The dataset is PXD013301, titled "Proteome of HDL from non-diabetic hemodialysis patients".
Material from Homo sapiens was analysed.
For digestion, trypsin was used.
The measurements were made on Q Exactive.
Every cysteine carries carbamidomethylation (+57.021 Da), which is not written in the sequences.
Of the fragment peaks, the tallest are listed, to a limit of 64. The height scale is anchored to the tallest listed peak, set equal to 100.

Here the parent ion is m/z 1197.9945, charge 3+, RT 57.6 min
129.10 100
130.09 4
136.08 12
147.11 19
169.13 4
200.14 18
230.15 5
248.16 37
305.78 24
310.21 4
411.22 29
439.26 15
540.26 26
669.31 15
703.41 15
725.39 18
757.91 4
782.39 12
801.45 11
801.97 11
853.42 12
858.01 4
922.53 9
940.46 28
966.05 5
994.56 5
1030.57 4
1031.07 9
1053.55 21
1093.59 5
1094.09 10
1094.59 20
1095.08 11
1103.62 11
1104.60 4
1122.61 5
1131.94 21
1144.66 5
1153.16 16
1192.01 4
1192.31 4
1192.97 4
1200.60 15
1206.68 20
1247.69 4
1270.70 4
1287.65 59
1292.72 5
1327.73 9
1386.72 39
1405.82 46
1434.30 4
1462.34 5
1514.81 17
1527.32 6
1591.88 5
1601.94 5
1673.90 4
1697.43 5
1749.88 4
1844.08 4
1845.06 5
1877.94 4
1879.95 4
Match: AKPALEDLRQGLLPVLESFKVSFLSALEEYTK - 99%
Modified residues: none | Formula: C166H267N39O49 | Precursor mass error: +0.5 ppm | Intensity explained: 81% | Backbone bonds with an ion: 23 of 31 | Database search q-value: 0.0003 | Protein: Apolipoprotein A-I (APOA1, P02647) | Protein positions: 231-262 | Neutral mass: 3590.962 Da | Order taken from the database: A1-K2, P3-D7, L8-R9, G11-L12, P14-V15
Fragment assignments: 129.10 (y1-18), 130.09 (y1-17), 136.08 (Y immonium), 147.11 (y1), 200.14 (b2), 230.15 (y2-18), 248.16 (y2), 310.21 (int(LPV)), 411.22 (y3), 439.26 (int(PVLE)), 540.26 (y4), 669.31 (y5), 703.41 (b13(2+)), 725.39 (b7), 757.91 (y13(2+)), 782.39 (y6), 853.42 (y7), 858.01 (b16(2+)), 922.53 (b17(2+)), 940.46 (y8), 966.05 (b18(2+)), 994.56 (b9), 1030.57 (b19-18(2+)), 1031.07 (b19-17(2+)), 1053.55 (y9), 1094.09 (y19(2+)), 1094.59 (y19(2+) isotope), 1103.62 (b20(2+)), 1104.60 (b10-18), 1122.61 (b10), 1144.66 (b21-17(2+)), 1153.16 (b21(2+)), 1192.01 (p-18(3+)), 1192.31 (p-17(3+)), 1200.60 (y10), 1287.65 (y11), 1292.72 (b12), 1386.72 (y12), 1405.82 (b13), 1434.30 (y25(2+)), 1462.34 (b27(2+)), 1514.81 (y13), 1601.94 (b15), 1844.08 (b17), 1877.94 (y16)